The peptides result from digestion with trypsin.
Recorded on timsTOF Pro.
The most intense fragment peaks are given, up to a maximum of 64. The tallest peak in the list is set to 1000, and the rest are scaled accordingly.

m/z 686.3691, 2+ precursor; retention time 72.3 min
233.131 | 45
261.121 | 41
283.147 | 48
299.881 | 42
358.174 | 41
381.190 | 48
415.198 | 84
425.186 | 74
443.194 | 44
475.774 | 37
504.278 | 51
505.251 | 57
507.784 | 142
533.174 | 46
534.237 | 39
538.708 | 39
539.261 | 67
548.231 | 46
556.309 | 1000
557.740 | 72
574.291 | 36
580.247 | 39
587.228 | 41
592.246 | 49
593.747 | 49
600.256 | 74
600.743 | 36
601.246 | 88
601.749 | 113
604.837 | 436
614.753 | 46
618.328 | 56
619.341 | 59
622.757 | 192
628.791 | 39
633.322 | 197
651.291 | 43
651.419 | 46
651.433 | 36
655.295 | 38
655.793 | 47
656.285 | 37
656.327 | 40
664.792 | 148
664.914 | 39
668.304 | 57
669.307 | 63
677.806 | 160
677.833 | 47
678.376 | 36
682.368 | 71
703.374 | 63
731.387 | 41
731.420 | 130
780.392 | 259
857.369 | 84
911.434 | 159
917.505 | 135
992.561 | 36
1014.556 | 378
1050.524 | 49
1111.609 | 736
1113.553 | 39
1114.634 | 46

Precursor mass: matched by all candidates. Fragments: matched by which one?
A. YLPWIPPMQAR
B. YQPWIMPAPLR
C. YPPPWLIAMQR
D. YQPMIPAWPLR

Answer: C

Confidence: almost certain
Fragment matches:
* 556.309 = y9++
* 1111.609 = y9
* 604.837 = y10++
* 1014.556 = y8
* 507.784 = y8++
* 917.505 = y7
* 731.420 = y6
* 505.251 = y4
* 618.328 = y5
* 381.190 = internal PPW
* 233.131 = a2
* 261.121 = b2
* 358.174 = b3